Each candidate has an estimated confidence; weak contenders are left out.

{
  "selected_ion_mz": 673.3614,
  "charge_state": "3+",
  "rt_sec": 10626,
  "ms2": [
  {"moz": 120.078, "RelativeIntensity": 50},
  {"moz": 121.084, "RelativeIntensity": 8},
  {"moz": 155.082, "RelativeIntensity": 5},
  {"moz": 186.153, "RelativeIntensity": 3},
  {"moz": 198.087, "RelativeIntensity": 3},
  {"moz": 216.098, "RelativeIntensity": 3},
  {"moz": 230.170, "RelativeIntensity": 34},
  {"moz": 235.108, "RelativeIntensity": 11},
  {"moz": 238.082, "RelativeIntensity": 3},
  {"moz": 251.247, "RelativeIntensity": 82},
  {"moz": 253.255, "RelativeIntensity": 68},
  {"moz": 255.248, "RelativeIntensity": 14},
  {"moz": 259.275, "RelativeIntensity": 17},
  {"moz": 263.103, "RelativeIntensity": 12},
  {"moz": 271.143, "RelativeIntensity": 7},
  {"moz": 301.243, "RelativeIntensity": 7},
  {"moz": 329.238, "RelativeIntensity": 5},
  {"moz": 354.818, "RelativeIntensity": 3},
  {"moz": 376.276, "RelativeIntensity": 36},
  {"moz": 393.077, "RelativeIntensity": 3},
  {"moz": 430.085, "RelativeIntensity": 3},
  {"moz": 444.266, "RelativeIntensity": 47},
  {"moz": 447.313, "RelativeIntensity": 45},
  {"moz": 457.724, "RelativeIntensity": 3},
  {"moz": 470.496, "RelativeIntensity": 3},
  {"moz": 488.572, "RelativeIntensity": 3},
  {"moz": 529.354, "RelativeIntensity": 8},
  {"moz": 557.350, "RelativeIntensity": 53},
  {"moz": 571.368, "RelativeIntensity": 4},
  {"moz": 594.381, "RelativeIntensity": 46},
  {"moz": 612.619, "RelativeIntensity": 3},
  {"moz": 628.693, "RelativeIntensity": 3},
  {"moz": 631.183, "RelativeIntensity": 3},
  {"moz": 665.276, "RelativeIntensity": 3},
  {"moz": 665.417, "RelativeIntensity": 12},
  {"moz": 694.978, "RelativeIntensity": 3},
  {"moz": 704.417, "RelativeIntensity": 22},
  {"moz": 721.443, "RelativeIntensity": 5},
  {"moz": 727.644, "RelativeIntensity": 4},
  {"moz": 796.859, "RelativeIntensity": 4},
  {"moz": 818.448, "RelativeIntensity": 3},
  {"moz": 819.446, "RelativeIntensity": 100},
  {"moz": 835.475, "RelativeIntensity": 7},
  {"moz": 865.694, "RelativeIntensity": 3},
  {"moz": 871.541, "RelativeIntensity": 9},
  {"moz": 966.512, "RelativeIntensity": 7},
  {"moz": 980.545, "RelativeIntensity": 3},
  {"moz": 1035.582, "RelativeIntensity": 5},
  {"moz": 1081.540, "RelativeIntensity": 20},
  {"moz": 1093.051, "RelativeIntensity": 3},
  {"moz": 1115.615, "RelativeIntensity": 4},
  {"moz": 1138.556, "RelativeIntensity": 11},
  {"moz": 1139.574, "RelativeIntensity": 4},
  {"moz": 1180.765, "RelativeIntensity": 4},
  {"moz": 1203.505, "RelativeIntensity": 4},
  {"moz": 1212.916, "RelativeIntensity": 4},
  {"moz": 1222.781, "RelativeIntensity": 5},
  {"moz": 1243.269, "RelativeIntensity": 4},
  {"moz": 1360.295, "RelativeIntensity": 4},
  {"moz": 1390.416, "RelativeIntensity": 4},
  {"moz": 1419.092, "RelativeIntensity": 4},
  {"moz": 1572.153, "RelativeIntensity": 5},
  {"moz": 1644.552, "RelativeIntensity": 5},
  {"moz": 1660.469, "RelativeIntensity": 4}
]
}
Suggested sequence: [TMT6plex]-VDLFDFDGNTAFAK[TMT6plex]
Confidence in the match: 99%
Alternative assignments: nothing close
Modifications: a TMT 6/10/11-plex tag on the N-terminus and a TMT 6/10/11-plex tag on K14 | Molecular formula: C88[13C]8H142N18[15N]2O27 | Calculated monoisotopic mass: 2017.0562 Da | Error: +3.0 ppm | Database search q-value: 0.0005 | Precursor neutral mass: 2017.062 Da | Order not fixed by the main ion series: N9-T10
Fragment matches:
- y1, 376.276
- y2, 447.313
- y3, 594.381
- y4, 665.417
- b1, 329.238
- b2, 444.266
- b3, 557.350
- b4, 704.417
- b5, 819.446
- b6, 966.512
- b7, 1081.540
- b8, 1138.556
- a1, 301.243
- a3, 529.354
- NT-18 internal, 198.087
- NT internal, 216.098
- FD-28 internal, 235.108
- FD internal, 263.103
- Imm-F, 120.078
- whole tag, 230.170

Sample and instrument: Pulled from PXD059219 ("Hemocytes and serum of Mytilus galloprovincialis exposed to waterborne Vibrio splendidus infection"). The biological material was derived from Mytilus galloprovincialis. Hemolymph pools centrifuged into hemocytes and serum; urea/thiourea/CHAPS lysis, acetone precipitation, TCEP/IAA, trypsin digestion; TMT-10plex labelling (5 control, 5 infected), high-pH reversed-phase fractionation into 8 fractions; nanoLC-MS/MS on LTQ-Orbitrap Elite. Protein cleavage by trypsin. Spectra were acquired on LTQ Orbitrap Elite.